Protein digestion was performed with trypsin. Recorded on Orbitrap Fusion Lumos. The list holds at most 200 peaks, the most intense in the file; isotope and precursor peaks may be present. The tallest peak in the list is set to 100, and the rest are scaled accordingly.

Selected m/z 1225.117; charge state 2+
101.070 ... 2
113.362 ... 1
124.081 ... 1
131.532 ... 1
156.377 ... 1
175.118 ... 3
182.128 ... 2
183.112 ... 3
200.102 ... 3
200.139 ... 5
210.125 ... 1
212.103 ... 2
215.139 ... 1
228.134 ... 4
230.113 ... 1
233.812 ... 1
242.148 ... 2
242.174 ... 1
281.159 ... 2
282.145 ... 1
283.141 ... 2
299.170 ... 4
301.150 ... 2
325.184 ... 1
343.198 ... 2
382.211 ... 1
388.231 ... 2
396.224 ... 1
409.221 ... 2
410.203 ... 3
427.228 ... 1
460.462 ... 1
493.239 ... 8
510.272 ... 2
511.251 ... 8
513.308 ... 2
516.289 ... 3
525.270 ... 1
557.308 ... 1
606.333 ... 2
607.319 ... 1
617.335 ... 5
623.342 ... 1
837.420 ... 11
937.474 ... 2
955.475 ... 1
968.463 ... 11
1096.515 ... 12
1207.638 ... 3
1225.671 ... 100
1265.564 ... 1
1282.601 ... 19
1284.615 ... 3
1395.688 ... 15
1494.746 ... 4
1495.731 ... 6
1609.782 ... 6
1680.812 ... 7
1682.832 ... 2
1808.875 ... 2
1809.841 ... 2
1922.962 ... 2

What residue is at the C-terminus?
Arginine [R].

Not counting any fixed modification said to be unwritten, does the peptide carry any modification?
None.

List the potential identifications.
* QVAQTLQADVLWQMGYTGANVR (99%)

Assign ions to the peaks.
101.070: a1, 175.118: y1, 200.102: AQ internal, 200.139: a2, 210.125: b2-H2O, 212.103: QT-H2O internal, 215.139: TL internal, 228.134: b2, 230.113: QT internal, 242.148: LQ internal, 281.159: b3-H2O, 282.145: b3-NH3, 283.141: AQT-H2O internal, 299.170: b3, 301.150: AQT internal, 325.184: QTL-H2O internal, 343.198: QTL internal, 388.231: y3, 409.221: b4-H2O, 410.203: b4-NH3, 427.228: b4, 510.272: b5-H2O, 511.251: b5-NH3, 516.289: y5, 617.335: y6, 623.342: b6-H2O, 837.420: y8, 937.474: b9-H2O, 955.475: b9, 968.463: y9, 1096.515: y10, 1265.564: y11-NH3, 1282.601: y11, 1395.688: y12, 1494.746: y13, 1609.782: y14, 1680.812: y15, 1808.875: y16

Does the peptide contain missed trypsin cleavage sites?
No missed sites.

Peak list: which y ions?
y1, y3, y5, y6, y8, y9, y10, y11, y12, y13, y14, y15 and y16.

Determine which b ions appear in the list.
b2, b3, b4 and b9.

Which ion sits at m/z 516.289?
The ion at m/z 516.289 is y5, corresponding to the last 5 residues (GANVR), charge 1+.